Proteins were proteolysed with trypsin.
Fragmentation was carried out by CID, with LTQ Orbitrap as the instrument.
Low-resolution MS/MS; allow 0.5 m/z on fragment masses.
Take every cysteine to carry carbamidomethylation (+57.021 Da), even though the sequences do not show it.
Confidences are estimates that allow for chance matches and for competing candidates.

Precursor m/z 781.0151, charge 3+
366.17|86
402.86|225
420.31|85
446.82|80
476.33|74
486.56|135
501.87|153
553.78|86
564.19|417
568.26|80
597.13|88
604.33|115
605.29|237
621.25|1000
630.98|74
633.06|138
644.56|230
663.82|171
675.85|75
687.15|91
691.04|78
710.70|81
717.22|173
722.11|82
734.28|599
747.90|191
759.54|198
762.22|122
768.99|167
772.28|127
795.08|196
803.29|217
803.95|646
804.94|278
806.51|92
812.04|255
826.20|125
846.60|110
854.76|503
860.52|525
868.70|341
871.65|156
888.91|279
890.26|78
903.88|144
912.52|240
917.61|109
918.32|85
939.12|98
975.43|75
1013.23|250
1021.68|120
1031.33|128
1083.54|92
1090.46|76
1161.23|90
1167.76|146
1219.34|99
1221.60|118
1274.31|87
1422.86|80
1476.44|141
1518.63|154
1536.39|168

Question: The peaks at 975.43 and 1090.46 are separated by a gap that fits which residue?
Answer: It works out to 115.03, which fits aspartate (D) (residue mass 115.03).

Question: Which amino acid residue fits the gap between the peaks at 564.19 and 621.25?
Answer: The observed gap, 57.06, agrees with the residue mass of glycine (G), 57.02.

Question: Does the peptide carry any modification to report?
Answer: Yes, it carries oxidation on M12 and oxidation on M21.

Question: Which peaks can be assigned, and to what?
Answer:
564.19,y4
621.25,y5
633.06,b6
717.22,y6-17
734.28,y6
768.99,b15^2 or y14-18^2
803.95,b16^2
826.20,y15^2
854.76,y16^2
860.52,b17^2
912.52,y17^2
918.32,y8
975.43,b10
1013.23,y19^2
1090.46,b11

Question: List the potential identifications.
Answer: SDIMADGPSTDM[Oxidation]GELALGQNM[Oxidation]R (near certain, 98%)

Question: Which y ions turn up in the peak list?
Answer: y4, y5, y6, y8, y15, y16, y17 and y19.